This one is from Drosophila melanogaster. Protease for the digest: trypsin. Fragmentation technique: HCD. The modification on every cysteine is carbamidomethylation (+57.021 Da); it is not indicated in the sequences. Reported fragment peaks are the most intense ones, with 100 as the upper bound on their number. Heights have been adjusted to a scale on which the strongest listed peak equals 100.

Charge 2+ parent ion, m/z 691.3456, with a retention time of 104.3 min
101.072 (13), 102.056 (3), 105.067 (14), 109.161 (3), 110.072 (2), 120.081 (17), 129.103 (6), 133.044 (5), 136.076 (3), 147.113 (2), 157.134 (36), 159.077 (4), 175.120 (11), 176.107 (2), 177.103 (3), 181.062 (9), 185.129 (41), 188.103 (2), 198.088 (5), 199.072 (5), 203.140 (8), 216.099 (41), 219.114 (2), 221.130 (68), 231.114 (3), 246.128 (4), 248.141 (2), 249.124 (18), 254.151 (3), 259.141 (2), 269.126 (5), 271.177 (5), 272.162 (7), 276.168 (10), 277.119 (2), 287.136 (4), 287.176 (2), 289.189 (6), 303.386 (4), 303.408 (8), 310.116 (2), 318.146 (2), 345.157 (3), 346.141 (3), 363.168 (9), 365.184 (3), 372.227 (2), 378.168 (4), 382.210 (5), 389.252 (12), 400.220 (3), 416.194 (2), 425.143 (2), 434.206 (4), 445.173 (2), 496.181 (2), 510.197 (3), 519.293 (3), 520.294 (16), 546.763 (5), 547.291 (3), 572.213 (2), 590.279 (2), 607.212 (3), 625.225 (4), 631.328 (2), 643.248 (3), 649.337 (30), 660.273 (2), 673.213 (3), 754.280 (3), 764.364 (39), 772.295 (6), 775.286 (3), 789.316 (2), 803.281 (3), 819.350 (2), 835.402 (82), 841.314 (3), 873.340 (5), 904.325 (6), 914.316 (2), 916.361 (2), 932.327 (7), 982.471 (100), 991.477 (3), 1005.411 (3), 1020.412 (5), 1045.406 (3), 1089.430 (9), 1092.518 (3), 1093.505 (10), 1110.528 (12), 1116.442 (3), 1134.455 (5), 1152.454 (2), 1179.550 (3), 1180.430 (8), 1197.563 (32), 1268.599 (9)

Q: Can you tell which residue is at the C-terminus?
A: Arginine [R].

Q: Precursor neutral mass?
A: Multiplying (m/z − 1.00728) by 2 gives a neutral mass of 1380.677 Da.

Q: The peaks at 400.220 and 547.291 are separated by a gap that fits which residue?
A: The spacing of 147.071 matches phenylalanine (F), whose residue mass is 147.068.

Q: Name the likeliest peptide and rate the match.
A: LASQFADEMLTR - very high

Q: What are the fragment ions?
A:
101.07	immonium Q
102.06	immonium E
120.08	immonium F
157.13	a2
159.08	int. AS
175.12	y1
185.13	b2
188.10	int. SQ-CO
198.09	int. SQ-H2O
216.10	int. SQ
219.11	int. FA
254.15	b3-H2O
259.14	y2-NH3
269.13	int. ASQ-H2O
272.16	b3
276.17	y2
287.14	int. ASQ
345.16	int. SQF-H2O
363.17	int. SQF
372.23	y3-NH3
382.21	b4-H2O
389.25	y3
400.22	b4
434.21	int. ASQF
519.29	a5
520.29	y4
546.76	y9-H2O^2
547.29	b5
590.28	y10-H2O^2
631.33	y5-H2O
649.34	y5
764.36	y6
835.40	y7
982.47	y8
1092.52	y9-H2O
1093.51	y9-NH3
1110.53	y9
1179.55	y10-H2O
1197.56	y10
1268.60	y11

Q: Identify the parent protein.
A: 2-amino-3-ketobutyrate coenzyme A ligase, mitochondrial (Gcat, Q9VTN9), residues 356 to 367.